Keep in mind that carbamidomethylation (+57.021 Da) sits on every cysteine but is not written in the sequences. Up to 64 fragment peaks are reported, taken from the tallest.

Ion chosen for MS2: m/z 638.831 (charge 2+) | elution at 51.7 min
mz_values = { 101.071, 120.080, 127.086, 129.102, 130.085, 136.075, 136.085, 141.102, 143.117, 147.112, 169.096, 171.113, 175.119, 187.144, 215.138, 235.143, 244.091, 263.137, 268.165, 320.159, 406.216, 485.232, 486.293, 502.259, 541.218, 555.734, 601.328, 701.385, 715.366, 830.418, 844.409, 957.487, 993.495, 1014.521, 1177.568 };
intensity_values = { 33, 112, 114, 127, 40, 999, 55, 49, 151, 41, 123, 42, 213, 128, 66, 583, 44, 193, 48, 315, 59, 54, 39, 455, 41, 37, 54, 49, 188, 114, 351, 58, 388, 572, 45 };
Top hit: VYGIENVPTER (prob. 99%)
Formula: C56H89N15O19
Calculated mass: 1275.6459 Da
Explained intensity: 72%
Bonds covered: 8 of 10
Measured neutral mass: 1275.647 Da
Labelled peaks: immonium Y 136.075; a2 235.143; y9 1014.521; y4 502.259; y7 844.409; b3 320.159; y1 175.119; b2 263.137; y6 715.366; int GI-CO 143.117; y8 957.487; y4-NH3 485.232; y5 601.328; y10 1177.568; int EN 244.091; int GI 171.113

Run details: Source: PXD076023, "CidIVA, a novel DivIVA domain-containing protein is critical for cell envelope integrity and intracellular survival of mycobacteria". Conditions of this sample: organism: Mycobacterium smegmatis; material: cell lysate immunoprecipitate; treatment: anti-FLAG pull-down; time: 12 h growth. The sample was digested using trypsin. Acquisition details: instrument orbitrap, fragmentation HCD.